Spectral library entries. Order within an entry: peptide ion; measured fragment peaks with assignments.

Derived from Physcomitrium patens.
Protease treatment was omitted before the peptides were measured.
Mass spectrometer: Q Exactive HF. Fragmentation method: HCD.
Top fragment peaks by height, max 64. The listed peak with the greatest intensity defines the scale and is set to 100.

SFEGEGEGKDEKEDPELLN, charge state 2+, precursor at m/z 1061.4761
178.200 (26), 186.076 (6), 189.076 (7), 204.087 (32), 207.113 (20) <a2>, 227.103 (15) <int(PE)>, 235.108 (18) <b2>, 320.146 (9)
325.114 (7), 340.187 (22) <int(PEL)>, 364.151 (8) <b3>, 392.229 (9), 453.271 (17) <int(PELL)>, 463.204 (41), 543.261 (7), 568.299 (18) <y5-17>
585.325 (64) <y5>, 646.254 (8), 648.273 (19), 757.339 (7), 769.318 (8) <b14^2>, 813.881 (8), 821.856 (6), 825.861 (7)
851.361 (7), 868.369 (7), 878.404 (9), 879.907 (11) <y16^2>, 882.368 (24) <b16^2>, 920.907 (7), 921.396 (7) <b9>, 924.912 (20)
929.904 (12) <b17-18^2>, 935.918 (7) <y17-17^2>, 938.910 (54) <b17^2>, 944.431 (7) <y17^2>, 973.444 (7), 977.440 (7), 981.452 (18), 986.446 (15) <b18-18^2>
995.451 (86) <b18^2>, 1036.424 (14) <b10>, 1052.005 (9), 1052.479 (20) <prec-18^2>, 1052.967 (100) <prec-17^2>, 1141.537 (9), 1165.461 (12) <b11>, 1201.560 (9) <y10>
1212.587 (7), 1254.618 (11), 1293.560 (10) <b12>, 1327.606 (11), 1386.671 (15) <y12>, 1404.596 (7) <b13-18>, 1422.608 (10) <b13>, 1440.683 (17)
1513.674 (9), 1519.619 (8) <b14-18>, 1537.630 (96) <b14>, 1555.712 (8) <y14-17>, 1572.742 (11) <y14>, 1626.751 (7), 1650.702 (7), 1763.741 (12) <b16>
Confidence: 99%